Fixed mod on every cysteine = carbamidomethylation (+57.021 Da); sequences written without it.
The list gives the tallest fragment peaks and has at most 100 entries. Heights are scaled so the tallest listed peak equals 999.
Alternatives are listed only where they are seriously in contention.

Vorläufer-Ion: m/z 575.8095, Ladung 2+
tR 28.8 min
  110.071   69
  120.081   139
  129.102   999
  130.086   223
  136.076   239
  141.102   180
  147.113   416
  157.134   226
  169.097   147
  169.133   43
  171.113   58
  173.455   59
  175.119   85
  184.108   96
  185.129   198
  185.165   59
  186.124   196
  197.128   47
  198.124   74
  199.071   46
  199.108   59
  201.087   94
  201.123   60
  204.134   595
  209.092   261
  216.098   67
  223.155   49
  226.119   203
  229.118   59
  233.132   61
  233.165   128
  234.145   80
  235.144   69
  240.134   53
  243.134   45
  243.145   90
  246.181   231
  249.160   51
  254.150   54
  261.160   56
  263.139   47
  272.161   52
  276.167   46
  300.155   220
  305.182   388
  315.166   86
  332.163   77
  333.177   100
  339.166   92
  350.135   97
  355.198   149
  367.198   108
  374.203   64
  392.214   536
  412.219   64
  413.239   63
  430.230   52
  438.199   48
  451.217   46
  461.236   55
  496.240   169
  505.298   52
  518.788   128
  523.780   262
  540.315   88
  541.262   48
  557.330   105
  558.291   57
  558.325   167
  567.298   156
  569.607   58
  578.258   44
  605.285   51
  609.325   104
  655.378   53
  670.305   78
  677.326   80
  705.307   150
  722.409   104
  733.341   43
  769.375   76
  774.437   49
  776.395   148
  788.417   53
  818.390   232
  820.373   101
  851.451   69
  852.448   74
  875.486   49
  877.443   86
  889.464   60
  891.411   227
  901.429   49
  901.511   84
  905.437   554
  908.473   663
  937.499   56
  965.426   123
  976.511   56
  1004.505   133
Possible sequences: {"NKGELLYEGK": 0.99}
Chemical formula: C51H83N13O17
Calculated mass: 1149.6030 Da
Bonds covered: 9 of 9
Source protein: Phosphoribosylaminoimidazole-succinocarboxamide synthase (purC, A0AA86AMZ5)
Position in protein: 2-11
Organism: Sulfurospirillum multivorans
Order taken from the database: none
Peak annotations:
- y1-H2O, 129.102
- y1-NH3, 130.086
- imm Y, 136.076
- y1, 147.113
- y2-H2O, 186.124
- y2, 204.134
- b2-NH3, 226.119
- b2, 243.145
- b5-NH3^2+, 263.139
- int GEL, 300.155
- y3-H2O, 315.166
- y3, 333.177
- int YEG, 350.135
- int GELL, 413.239
- y4, 496.240
- y9^2+, 518.788
- prec-NH3^2+, 567.298
- y5, 609.325
- b6, 655.378
- y6, 722.409
- y7, 851.451
- y7 isotope, 852.448
- y8, 908.473
- a9, 976.511
- b9, 1004.505
Further peaks fit a co-eluting peptide: FLASQMNNAR (2+, m/z 576.29): y1 175.119, b2 261.160, y5 605.285, y6 733.341, y7 820.373, y8 891.411

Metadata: Species in the dataset: Sulfurospirillum multivorans and Sulfurospirillum cavolei NBRC 109482. The sample: material: cells; extract: crude extract, short SDS gel cleanup. Protease used: trypsin. The instrument in this experiment was Orbitrap Fusion; ions were fragmented by HCD.